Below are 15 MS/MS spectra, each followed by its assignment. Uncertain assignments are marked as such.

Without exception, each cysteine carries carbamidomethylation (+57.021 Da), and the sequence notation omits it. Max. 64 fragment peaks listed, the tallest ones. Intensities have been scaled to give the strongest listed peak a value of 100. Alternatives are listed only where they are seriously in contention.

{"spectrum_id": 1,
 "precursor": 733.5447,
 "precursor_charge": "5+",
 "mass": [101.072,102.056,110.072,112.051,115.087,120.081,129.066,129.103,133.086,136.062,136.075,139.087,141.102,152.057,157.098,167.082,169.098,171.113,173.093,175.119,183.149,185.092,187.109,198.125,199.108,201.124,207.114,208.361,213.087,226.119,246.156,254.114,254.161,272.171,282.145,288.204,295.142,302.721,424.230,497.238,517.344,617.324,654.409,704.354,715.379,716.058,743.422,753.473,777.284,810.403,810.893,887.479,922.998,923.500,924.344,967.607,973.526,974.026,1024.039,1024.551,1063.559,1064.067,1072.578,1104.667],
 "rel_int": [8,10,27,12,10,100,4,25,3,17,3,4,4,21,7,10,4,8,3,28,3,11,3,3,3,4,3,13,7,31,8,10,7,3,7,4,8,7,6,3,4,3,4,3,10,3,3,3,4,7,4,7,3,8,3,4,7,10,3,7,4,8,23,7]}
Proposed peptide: GNSM(+15.99)SSGSAFPSS(+79.97)PQPTTASNSPFHHTLVHTIKR as its M+2 isotope (confidence 0.35); else GNSM(+15.99)S(+79.97)SGSAFPSSPQPTTASNSPFHHTLVHTIKR as its M+2 isotope (confidence 0.10); else GNSM(+15.99)SSGS(+79.97)AFPSSPQPTTASNSPFHHTLVHTIKR as its M+2 isotope (confidence 0.10); else GNSM(+15.99)SS(+79.97)GSAFPSSPQPTTASNSPFHHTLVHTIKR as its M+2 isotope (confidence 0.10)
These differ only in where the modification sits.
Precursor neutral mass: 3662.687 Da (M+2 peak)
Assigned peaks, assuming the first: 120.081 imm. F, 226.119 int(PQ), 175.119 y1, 110.072 imm. H, 1072.578 y19^2, 185.092 int(PS), 167.082 int(PS-H2O), 715.379 y19^3, 974.026 y17^2 M+1, 171.113 int(PT-CO), 923.500 y16^2 M+1, 1064.067 y19-NH3^2, 101.072 imm. Q, 973.526 y17^2, 157.098 int(PS-CO), 887.479 y15^2, 1104.667 y9, 967.607 y8, 777.284 b9-H2O, 654.409 y5, 517.344 y4, 1063.559 y19-H2O^2, 1024.039 y18^2, 753.473 y6, 199.108 int(PT), 743.422 y12^2, 173.093 int(TA), 198.125 int(PQ-CO), 924.344 b10-H2O, 922.998 y16^2

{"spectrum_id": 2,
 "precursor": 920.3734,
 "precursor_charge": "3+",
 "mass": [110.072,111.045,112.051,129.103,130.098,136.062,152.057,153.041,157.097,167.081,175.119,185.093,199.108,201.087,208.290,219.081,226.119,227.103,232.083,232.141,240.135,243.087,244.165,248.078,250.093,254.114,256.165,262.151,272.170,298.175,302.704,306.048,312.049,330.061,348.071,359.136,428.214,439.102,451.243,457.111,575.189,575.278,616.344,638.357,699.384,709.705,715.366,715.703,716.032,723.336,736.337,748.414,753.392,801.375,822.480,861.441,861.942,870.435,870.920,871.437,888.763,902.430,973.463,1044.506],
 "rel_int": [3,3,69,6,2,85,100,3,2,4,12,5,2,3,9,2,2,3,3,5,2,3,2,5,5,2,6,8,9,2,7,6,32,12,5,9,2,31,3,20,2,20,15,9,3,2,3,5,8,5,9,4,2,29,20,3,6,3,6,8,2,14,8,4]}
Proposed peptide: S(+79.97)SHTAASVTEDNDATM(+15.99)AATPEPSESR as its M+1 isotope (confidence 0.55); else SSHTAAS(+79.97)VTEDNDATM(+15.99)AATPEPSESR as its M+1 isotope (confidence 0.05); else SS(+79.97)HTAASVTEDNDATM(+15.99)AATPEPSESR as its M+1 isotope (confidence 0.05); else SSHTAAS(+79.97)VTEDN(+0.98)DATM(+15.99)AATPEPSESR (confidence 0.05)
Precursor neutral mass: 2758.098 Da (M+1 peak)
Assigned peaks, assuming the first: 801.375 y7, 575.278 y5, 902.430 y8, 175.119 y1, 262.151 y2, 973.463 y9, 723.336 b8-H3PO4, 1044.506 y10, 110.072 imm. H

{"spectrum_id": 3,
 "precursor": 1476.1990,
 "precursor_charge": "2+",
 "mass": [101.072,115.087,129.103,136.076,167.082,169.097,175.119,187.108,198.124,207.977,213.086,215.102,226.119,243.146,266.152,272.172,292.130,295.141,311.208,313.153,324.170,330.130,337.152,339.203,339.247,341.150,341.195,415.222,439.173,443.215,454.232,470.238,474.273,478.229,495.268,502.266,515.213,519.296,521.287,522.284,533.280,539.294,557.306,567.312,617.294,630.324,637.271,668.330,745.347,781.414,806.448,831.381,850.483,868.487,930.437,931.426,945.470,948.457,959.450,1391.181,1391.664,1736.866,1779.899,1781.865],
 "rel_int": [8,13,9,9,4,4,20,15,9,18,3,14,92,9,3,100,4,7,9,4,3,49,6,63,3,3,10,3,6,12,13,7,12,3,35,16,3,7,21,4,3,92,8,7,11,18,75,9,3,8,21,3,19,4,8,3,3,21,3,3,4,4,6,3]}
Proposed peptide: DVDLPQLYQPSQSDSLSQPTIPTS(+79.97)PR as its M+2 isotope (confidence 0.90)
PTMs: phosphorylation on S24
Elemental formula: C124H198N33O48P
Protein: Uncharacterized protein (NCU03260, Q7SEG8)
Protein's organism: Neurospora crassa
Precursor neutral mass: 2950.383 Da (M+2 peak)
Assigned peaks: 272.172 y2, 539.294 y5-H3PO4, 226.119 int(PQ), 637.271 y5, 339.203 int(LPQ), 330.130 b3, 948.457 y8, 175.119 y1, 850.483 y8-H3PO4, 630.324 int(PQLYQ), 502.266 int(PQLY), 187.108 a2, 215.102 b2, 454.232 int(DLPQ), 443.215 b4, 341.195 y3-H3PO4, 198.124 int(PQ-CO), 668.330 b6, 136.076 imm. Y, 930.437 y8-H2O, 781.414 b7, 101.072 imm. Q, 295.141 int(QPS-H2O), 439.173 y3, 1779.899 y17-H3PO4, 292.130 int(YQ), 313.153 int(QPS), 515.213 int(PSQSD), 931.426 y8-NH3, 415.222 a4

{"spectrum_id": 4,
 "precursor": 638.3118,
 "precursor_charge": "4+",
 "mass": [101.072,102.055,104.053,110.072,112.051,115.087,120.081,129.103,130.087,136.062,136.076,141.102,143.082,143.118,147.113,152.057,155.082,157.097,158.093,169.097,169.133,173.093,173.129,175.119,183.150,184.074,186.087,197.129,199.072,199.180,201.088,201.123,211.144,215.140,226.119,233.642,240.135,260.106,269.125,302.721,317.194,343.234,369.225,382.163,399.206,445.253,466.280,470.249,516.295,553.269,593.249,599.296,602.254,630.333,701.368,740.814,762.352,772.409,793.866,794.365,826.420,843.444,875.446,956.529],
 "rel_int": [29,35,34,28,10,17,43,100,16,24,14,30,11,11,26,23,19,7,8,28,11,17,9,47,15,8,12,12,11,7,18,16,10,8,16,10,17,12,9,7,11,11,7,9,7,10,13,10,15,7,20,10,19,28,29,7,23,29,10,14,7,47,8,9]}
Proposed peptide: ANT(+79.97)ISHVDTTTMQLIAAANAQAAR as its M+1 isotope (confidence 0.40); else ANTIS(+79.97)HVDTTTMQLIAAANAQAAR as its M+1 isotope (confidence 0.25); else ANTISHVDT(+79.97)TTMQLIAAANAQAAR as its M+1 isotope (confidence 0.15); else ANTISHVDTT(+79.97)TMQLIAAANAQAAR as its M+1 isotope (confidence 0.10)
These differ only in where the modification sits.
Protein: C2H2 transcription factor (NCU09496, Q7S009)
Protein's organism: Neurospora crassa
Precursor neutral mass: 2549.218 Da (M+1 peak)
Assigned peaks, assuming the first: 843.444 y9, 175.119 y1, 104.053 imm. M, 101.072 imm. Q, 772.409 y8, 701.368 y7, 110.072 imm. H, 630.333 y6, 602.254 b11-H2O^2, 516.295 y5, 186.087 b2, 317.194 y3, 445.253 y4, 470.249 y10-NH3^2, 956.529 y10, 269.125 b3-H3PO4, 158.093 a2, 740.814 b13^2, 826.420 y9-NH3

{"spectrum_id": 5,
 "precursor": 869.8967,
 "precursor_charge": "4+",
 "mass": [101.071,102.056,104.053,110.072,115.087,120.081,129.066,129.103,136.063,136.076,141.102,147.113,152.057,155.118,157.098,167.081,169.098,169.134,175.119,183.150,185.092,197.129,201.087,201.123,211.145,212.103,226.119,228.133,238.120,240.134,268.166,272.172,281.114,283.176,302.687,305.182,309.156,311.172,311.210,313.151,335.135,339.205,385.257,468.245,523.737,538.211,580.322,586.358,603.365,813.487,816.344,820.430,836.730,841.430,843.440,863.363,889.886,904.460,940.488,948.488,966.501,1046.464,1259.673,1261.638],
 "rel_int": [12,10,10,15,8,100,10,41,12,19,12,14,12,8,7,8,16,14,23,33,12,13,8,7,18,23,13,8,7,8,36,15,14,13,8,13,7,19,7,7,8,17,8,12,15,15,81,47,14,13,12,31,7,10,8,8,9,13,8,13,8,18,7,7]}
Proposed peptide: YGNADADRPPVNMDDFIPLGAEAPSTT(+79.97)PPNPR as its M+1 isotope (confidence 0.55); else YGNADADRPPVNMDDFIPLGAEAPST(+79.97)TPPNPR as its M+1 isotope (confidence 0.20); else YGNADADRPPVNMDDFIPLGAEAPS(+79.97)TTPPNPR as its M+1 isotope (confidence 0.15)
These differ only in where the modification sits.
Protein: RING-15 protein (NCU11263, V5IN80)
Protein's organism: Neurospora crassa
Precursor neutral mass: 3475.558 Da (M+1 peak)
Assigned peaks, assuming the first: 120.081 imm. F, 580.322 y5, 268.166 int(PLG), 175.119 y1, 136.076 imm. Y, 311.172 int(PVN), 1046.464 y9, 339.205 int(PLGA), 523.737 y9^2, 272.172 y2, 948.488 y9-H3PO4, 468.245 int(PLGAE), 816.344 b15^2, 102.056 imm. E, 104.053 imm. M, 889.886 b16^2, 335.135 b3, 863.363 b8, 309.156 int(PPN)

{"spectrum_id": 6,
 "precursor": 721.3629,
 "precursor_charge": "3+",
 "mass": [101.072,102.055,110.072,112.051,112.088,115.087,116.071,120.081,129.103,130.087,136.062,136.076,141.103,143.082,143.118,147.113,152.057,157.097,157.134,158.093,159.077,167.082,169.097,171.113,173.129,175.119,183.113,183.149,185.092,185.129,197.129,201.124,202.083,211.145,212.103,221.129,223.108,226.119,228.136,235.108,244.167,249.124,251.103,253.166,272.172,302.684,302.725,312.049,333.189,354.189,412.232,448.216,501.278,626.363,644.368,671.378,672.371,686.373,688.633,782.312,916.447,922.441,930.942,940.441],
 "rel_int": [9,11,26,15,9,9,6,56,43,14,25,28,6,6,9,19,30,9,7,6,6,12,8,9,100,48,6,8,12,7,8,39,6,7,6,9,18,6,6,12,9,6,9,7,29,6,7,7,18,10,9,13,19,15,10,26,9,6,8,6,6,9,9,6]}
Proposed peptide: unassigned
Precursor neutral mass: 2161.067 Da

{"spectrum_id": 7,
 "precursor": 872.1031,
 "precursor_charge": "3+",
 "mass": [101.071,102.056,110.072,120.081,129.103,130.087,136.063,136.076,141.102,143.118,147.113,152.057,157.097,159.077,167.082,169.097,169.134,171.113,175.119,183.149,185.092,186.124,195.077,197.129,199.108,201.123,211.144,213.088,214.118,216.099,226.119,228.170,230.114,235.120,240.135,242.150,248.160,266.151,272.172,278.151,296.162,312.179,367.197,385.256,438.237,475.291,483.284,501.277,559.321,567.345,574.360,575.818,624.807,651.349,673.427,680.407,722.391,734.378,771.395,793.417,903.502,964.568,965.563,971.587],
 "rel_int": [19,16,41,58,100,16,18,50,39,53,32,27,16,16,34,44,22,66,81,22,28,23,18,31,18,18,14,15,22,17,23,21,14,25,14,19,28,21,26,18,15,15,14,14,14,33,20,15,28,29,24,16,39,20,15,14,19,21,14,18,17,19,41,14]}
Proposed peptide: VKS(+79.97)TATGSGVAGTNNTDGLQVVNLTK as its M+2 isotope (confidence 0.30); else VKST(+79.97)ATGSGVAGTNNTDGLQVVNLTK as its M+2 isotope (confidence 0.20); else VKSTAT(+79.97)GSGVAGTNNTDGLQVVNLTK as its M+2 isotope (confidence 0.15); else VKSTATGS(+79.97)GVAGTNNTDGLQVVNLTK as its M+2 isotope (confidence 0.10)
These differ only in where the modification sits.
Precursor neutral mass: 2613.287 Da (M+2 peak)
Assigned peaks, assuming the first: 129.103 y1-H2O, 475.291 y4, 147.113 y1, 248.160 y2, 574.360 y5, 228.170 b2, 651.349 y12^2, 101.071 imm. Q, 130.087 y1-NH3, 673.427 y6, 211.144 b2-NH3, 771.395 b9-H3PO4, 971.587 y9

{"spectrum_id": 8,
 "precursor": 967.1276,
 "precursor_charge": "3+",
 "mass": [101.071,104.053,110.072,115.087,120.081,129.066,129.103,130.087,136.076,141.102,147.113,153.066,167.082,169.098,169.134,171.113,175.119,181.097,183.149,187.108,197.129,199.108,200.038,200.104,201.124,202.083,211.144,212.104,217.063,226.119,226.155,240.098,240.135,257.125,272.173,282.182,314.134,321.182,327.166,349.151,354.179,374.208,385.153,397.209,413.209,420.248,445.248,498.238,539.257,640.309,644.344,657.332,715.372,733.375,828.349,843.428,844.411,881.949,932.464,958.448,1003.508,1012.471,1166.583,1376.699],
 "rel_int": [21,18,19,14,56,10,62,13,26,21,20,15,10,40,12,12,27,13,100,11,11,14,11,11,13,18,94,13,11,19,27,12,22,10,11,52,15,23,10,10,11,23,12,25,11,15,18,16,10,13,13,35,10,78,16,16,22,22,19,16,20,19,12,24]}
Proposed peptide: S(+79.97)M(+15.99)PALDSAGLAMPLAPLYAAQPTDVSSK as its M+1 isotope (confidence 0.75); else SM(+15.99)PALDS(+79.97)AGLAMPLAPLYAAQPTDVSSK as its M+1 isotope (confidence 0.10)
These differ only in where the modification sits.
Protein: Protein BNI4 (NCU00064, Q7RX86)
Protein's organism: Neurospora crassa
Precursor neutral mass: 2898.361 Da (M+1 peak)
Assigned peaks, assuming the first: 733.375 y7, 129.103 y1-H2O, 282.182 int(PAL), 136.076 imm. Y, 397.209 int(PALD), 1376.699 y13, 321.182 y3, 374.208 int(PLY), 844.411 y8-NH3, 101.071 imm. Q, 1003.508 y10, 147.113 y1, 932.464 y9, 1012.471 b11-H3PO4, 445.248 int(APLY), 104.053 imm. M, 828.349 b9-H3PO4, 498.238 b5-H3PO4, 843.428 y8-H2O, 420.248 y4, 314.134 int(PTD), 130.087 y1-NH3, 644.344 int(PLYAAQ), 385.153 b4-H3PO4, 1166.583 y11, 217.063 b2-H3PO4, 327.166 int(QPT), 715.372 y7-H2O

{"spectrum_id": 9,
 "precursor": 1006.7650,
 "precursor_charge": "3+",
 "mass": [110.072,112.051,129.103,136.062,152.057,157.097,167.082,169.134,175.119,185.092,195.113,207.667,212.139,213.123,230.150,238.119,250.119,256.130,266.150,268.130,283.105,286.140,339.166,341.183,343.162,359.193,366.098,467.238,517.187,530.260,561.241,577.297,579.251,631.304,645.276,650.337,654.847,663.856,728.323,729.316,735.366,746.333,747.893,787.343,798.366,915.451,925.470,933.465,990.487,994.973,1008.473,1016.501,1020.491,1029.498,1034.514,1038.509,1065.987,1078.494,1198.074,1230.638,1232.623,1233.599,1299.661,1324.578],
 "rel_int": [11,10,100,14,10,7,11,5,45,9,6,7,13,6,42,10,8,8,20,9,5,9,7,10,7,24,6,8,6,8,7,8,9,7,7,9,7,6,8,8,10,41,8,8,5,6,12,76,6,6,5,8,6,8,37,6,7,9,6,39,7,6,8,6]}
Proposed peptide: TKEGNTDPSSTS(+79.97)HPTS(+79.97)PVTPTSASSLDR as its M+1 isotope (confidence 0.35); else TKEGNTDPS(+79.97)STSHPTS(+79.97)PVTPTSASSLDR as its M+1 isotope (confidence 0.20); else TKEGNTDPSS(+79.97)TSHPTS(+79.97)PVTPTSASSLDR as its M+1 isotope (confidence 0.15); else TKEGNTDPSST(+79.97)SHPTS(+79.97)PVTPTSASSLDR as its M+1 isotope (confidence 0.10)
These differ only in where the modification sits.
Precursor neutral mass: 3017.273 Da (M+1 peak)
Assigned peaks, assuming the first: 933.465 y9, 175.119 y1, 230.150 b2, 746.333 b7, 1230.638 y12, 1034.514 y10, 359.193 b3, 212.139 b2-H2O, 110.072 imm. H, 167.082 int(PS-H2O), 735.366 y7, 341.183 b3-H2O, 268.130 int(PTS-H2O), 185.092 int(PS), 286.140 int(PTS), 650.337 y13-H3PO4^2, 577.297 y5, 1016.501 y10-H2O, 728.323 b7-H2O, 729.316 b7-NH3, 1299.661 y13-H3PO4, 467.238 y9^2, 530.260 b5, 157.097 int(PS-CO), 631.304 b6, 1324.578 b13-H3PO4, 915.451 y9-H2O, 213.123 b2-NH3, 798.366 y15^2

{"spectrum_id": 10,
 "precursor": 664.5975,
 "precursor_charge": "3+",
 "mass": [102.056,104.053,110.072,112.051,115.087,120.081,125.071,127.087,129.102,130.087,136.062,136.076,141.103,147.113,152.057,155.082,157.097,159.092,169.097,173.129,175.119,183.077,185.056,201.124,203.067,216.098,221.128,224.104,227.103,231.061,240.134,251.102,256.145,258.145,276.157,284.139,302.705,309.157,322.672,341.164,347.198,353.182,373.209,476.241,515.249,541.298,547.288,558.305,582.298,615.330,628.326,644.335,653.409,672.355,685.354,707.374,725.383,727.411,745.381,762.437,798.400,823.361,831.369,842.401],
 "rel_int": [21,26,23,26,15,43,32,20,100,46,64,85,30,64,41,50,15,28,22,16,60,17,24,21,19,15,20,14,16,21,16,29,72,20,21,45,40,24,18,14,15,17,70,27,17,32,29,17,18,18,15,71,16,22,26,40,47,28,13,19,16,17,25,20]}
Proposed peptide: DDDS(+79.97)DLM(+15.99)MLNTPAATER as its M+1 isotope (confidence 0.60); else DDDS(+79.97)DLMM(+15.99)LNTPAATER as its M+1 isotope (confidence 0.25)
These differ only in where the modification sits.
Protein: Nuclear pore complex protein Nup85 (NCU06649, Q7S7I2)
Protein's organism: Neurospora crassa
Precursor neutral mass: 1990.771 Da (M+1 peak)
Assigned peaks, assuming the first: 644.335 y6, 175.119 y1, 547.288 y5, 476.241 y4, 104.053 imm. M, 231.061 b2, 102.056 imm. E, 842.401 y8-NH3, 203.067 a2, 322.672 y6^2, 823.361 y14^2, 745.381 y7

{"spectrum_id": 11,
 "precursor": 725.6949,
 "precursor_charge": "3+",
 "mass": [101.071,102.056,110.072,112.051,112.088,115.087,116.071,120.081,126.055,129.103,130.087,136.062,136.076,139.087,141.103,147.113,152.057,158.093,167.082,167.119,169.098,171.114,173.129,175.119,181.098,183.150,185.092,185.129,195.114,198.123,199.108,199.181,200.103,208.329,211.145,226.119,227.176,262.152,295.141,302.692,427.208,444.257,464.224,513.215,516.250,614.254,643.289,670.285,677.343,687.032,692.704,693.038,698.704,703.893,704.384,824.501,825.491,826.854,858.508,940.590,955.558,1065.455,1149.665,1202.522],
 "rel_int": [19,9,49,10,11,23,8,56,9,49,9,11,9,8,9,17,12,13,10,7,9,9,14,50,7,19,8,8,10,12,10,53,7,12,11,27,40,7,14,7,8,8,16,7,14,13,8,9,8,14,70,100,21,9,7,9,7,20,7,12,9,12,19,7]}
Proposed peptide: S(+79.97)RNSSEQRPPPPTTSIALR as its M+1 isotope (confidence 0.50); else SRNS(+79.97)SEQRPPPPTTSIALR as its M+1 isotope (confidence 0.30); else SRNSS(+79.97)EQRPPPPTTSIALR as its M+1 isotope (confidence 0.10)
These differ only in where the modification sits.
Protein: Phospholipid-transporting ATPase (NCU03818, Q1K7F7)
Protein's organism: Neurospora crassa
Precursor neutral mass: 2174.063 Da (M+1 peak)
Assigned peaks, assuming the first: 693.038 p-H3PO4^3 M+1, 692.704 p-H3PO4^3, 175.119 y1, 1149.665 y11, 101.071 imm. Q, 464.224 b8-H3PO4^2, 158.093 y1-NH3, 112.088 imm. R-NH3, 955.558 y9, 102.056 imm. E, 427.208 b4-H3PO4, 643.289 b6-H3PO4, 858.508 y8, 513.215 b8^2

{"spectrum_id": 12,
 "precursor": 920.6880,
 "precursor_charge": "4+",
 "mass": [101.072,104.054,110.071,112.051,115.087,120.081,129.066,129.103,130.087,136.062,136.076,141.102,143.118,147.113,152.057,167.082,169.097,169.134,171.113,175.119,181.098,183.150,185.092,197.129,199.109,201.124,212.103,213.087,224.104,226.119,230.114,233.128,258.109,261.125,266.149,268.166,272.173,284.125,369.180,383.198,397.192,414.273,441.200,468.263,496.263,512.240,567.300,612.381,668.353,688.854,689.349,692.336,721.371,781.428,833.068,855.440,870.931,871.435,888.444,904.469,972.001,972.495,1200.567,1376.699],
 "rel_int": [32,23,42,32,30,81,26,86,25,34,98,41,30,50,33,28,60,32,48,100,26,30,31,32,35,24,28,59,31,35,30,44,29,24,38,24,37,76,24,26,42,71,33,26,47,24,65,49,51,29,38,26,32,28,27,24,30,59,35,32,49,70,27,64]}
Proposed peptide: QEPT(+79.97)PERELGTIDEVAGVPDAVSDSTYEPTPAVK as its M+2 isotope (confidence 0.25); else QEPTPERELGTIDEVAGVPDAVSDSTY(+79.97)EPTPAVK as its M+2 isotope (confidence 0.25); else QEPTPERELGT(+79.97)IDEVAGVPDAVSDSTYEPTPAVK as its M+2 isotope (confidence 0.05)
These differ only in where the modification sits.
Precursor neutral mass: 3678.723 Da (M+2 peak)
Assigned peaks, assuming the first: 136.076 imm. Y, 129.103 y1-H2O, 414.273 y4, 147.113 y1, 612.381 y6, 888.444 y17^2, 101.072 a1, 904.469 y8, 230.114 a2, 258.109 b2, 130.087 y1-NH3

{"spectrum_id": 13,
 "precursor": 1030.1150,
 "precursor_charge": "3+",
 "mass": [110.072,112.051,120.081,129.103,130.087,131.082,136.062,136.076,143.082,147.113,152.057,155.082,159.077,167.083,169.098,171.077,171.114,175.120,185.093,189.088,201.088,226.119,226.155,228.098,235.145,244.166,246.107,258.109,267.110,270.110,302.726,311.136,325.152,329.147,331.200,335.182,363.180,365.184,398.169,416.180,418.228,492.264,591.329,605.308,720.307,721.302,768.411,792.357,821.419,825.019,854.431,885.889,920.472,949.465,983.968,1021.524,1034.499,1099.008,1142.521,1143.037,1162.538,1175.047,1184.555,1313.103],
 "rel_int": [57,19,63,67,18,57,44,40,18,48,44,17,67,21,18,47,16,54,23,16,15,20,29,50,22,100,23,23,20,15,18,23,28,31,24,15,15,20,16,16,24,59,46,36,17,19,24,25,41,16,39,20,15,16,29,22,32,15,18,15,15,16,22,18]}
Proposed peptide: SASTSST(+79.97)TSETGSDRPMGSASTVTEVPYGR as its M+2 isotope (confidence 0.20); else SASTSS(+79.97)TTSETGSDRPMGSASTVTEVPYGR as its M+2 isotope (confidence 0.20); else SASTSSTT(+79.97)SETGSDRPMGSASTVTEVPYGR as its M+2 isotope (confidence 0.20); else SASTSSTTS(+79.97)ETGSDRPMGSASTVTEVPYGR as its M+2 isotope (confidence 0.10)
These differ only in where the modification sits.
Precursor neutral mass: 3087.323 Da (M+2 peak)
Assigned peaks, assuming the first: 159.077 b2, 492.264 y4, 131.082 a2, 175.120 y1, 228.098 b3-H2O, 591.329 y5, 821.419 y7, 136.076 imm. Y, 854.431 y16^2, 1034.499 y20^2, 329.147 b4-H2O, 983.968 y19^2, 246.107 b3, 1021.524 y9, 1184.555 y23-NH3^2, 1142.521 y22^2, 416.180 b5-H2O, 920.472 y8, 1099.008 y21^2

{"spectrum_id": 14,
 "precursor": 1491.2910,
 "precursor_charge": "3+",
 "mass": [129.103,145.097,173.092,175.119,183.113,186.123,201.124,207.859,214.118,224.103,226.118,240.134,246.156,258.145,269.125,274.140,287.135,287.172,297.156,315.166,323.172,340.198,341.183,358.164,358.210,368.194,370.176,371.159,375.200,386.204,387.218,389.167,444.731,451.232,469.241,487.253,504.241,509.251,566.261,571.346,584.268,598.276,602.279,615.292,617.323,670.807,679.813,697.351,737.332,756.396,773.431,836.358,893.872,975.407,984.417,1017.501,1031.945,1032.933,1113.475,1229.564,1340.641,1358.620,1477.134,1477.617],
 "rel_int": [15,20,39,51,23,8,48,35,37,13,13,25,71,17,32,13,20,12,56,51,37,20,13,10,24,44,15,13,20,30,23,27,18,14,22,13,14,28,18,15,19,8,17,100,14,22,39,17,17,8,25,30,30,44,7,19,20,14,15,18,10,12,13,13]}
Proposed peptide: GGVTATDIEDQTVDQASNENTYLYDS(+79.97)EDEPDEDRLEEAR as its M+2 isotope (confidence 0.99)
PTMs: phosphorylation on S26
Elemental formula: C179H274N49O83P
Protein: Vacuolar transporter chaperone complex subunit 4 (NCU08110, Q7SCX0)
Protein's organism: Neurospora crassa
Precursor neutral mass: 4470.851 Da (M+2 peak)
Assigned peaks: 615.292 y10^2, 246.156 y2, 297.156 b4-H2O, 175.119 y1, 315.166 b4, 201.124 int(VT), 368.194 b5-H2O, 975.407 y16-H3PO4^2, 173.092 int(TA), 679.813 y11^2, 214.118 b3, 269.125 int(QAS-H2O), 386.204 b5, 893.872 y15-H3PO4^2, 836.358 y14-H3PO4^2, 509.251 y8^2, 389.167 int(TATD), 240.134 int(GVT-H2O), 773.431 y6, 358.210 a5, 183.113 int(VT-H2O), 387.218 y6^2, 670.807 y11-H2O^2, 469.241 b6-H2O, 375.200 y3, 287.135 int(QAS), 1031.945 y17-H3PO4^2, 145.097 int(TA-CO), 1017.501 y8, 584.268 b7-H2O, 1229.564 y10, 444.731 y7^2, 737.332 y12^2, 602.279 b7, 697.351 b8-H2O, 258.145 int(GVT), 1113.475 y18-H3PO4^2, 617.323 y5, 504.241 y4, 487.253 b6, 274.140 int(TAT), 1358.620 y11, 287.172 a4, 358.164 int(DIE), 186.123 a3, 756.396 y6-NH3

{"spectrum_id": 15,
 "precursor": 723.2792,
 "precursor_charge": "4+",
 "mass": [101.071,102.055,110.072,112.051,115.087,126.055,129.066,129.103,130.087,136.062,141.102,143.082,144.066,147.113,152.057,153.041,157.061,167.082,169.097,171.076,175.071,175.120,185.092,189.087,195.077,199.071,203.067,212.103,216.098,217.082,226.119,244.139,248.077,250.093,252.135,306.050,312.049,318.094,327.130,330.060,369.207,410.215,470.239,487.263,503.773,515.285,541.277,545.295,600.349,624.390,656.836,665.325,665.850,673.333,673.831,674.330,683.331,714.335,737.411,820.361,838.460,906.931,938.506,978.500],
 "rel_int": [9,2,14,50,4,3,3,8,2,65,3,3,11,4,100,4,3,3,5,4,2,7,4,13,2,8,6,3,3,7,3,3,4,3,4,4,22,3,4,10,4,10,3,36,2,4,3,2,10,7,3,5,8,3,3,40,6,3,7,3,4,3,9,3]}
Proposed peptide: DTQES(+79.97)RPESENDS(+79.97)GDDTQHLPQSR as its M+2 isotope (confidence 0.25); else DTQESRPES(+79.97)ENDS(+79.97)GDDTQHLPQSR as its M+2 isotope (confidence 0.25); else DTQES(+79.97)RPES(+79.97)ENDSGDDTQHLPQSR as its M+2 isotope (confidence 0.15); else DTQESRPES(+79.97)EN(+0.98)DS(+79.97)GDDTQHLPQSR as its M+1 isotope (confidence 0.15)
Precursor neutral mass: 2889.088 Da (M+2 peak)
Assigned peaks, assuming the first: 487.263 y4, 110.072 imm. H, 189.087 a2, 600.349 y5, 101.071 imm. Q, 199.071 b2-H2O, 175.120 y1, 737.411 y6, 217.082 b2, 327.130 b3-H2O, 369.207 y6^2, 244.139 y4^2, 541.277 y9^2, 470.239 y4-NH3, 102.055 imm. E

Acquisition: Sampled organism(s): Neurospora crassa. Protease used: trypsin. Tandem mass spectra were obtained on Q Exactive.